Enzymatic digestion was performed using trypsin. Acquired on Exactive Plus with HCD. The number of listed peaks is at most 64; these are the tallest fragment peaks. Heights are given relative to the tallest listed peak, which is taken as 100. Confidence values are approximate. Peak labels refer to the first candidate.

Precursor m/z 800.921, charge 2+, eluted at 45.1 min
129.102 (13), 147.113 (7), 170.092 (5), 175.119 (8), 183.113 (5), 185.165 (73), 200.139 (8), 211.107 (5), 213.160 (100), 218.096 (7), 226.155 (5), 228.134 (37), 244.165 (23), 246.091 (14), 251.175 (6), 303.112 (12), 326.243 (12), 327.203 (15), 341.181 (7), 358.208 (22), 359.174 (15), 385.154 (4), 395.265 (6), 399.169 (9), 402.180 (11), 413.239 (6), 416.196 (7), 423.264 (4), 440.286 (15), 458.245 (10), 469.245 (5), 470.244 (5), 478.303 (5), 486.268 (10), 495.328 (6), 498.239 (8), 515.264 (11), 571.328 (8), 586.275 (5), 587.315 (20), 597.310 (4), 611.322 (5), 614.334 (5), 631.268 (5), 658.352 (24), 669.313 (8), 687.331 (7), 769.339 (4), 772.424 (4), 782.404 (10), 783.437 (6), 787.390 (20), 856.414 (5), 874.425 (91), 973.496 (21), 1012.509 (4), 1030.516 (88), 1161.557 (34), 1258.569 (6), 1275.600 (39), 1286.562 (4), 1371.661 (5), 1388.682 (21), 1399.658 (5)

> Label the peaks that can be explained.
147.113 y1; 244.165 y2; 358.208 y3; 486.268 y4; 587.315 y5; 658.352 y6; 787.390 y7; 874.425 y8; 973.496 y9; 1030.516 y10; 1161.557 y11; 1275.600 y12; 1388.682 y13; 213.160 b2; 326.243 b3; 440.286 b4; 571.328 b5; 129.102 y1-H2O; 226.155 y2-H2O; 341.181 y3-NH3; 469.245 y4-NH3; 856.414 y8-H2O; 1012.509 y10-H2O; 1258.569 y12-NH3; 1371.661 y13-NH3; 423.264 b4-NH3; 611.322 b6-NH3; 185.165 a2; 200.139 int(IN-CO); 218.096 int(NM-CO); 228.134 int(IN); 246.091 int(NM); 303.112 int(NMG); 327.203 int(VIN); 359.174 int(INM); 402.180 int(NMGV); 416.196 int(INMG); 458.245 int(VINM)

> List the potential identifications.
IVINMGVSEATQNPK (almost certain, 99%)

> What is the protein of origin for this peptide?
Large ribosomal subunit protein uL5 (rplE, Q2RFQ9), residues 34 to 48; it is shared, with other genes numbering 1.

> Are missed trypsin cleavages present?
None.

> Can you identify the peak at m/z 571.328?
The annotation at m/z 571.328 is b5, which stands for the first 5 residues (IVINM), charge 1+.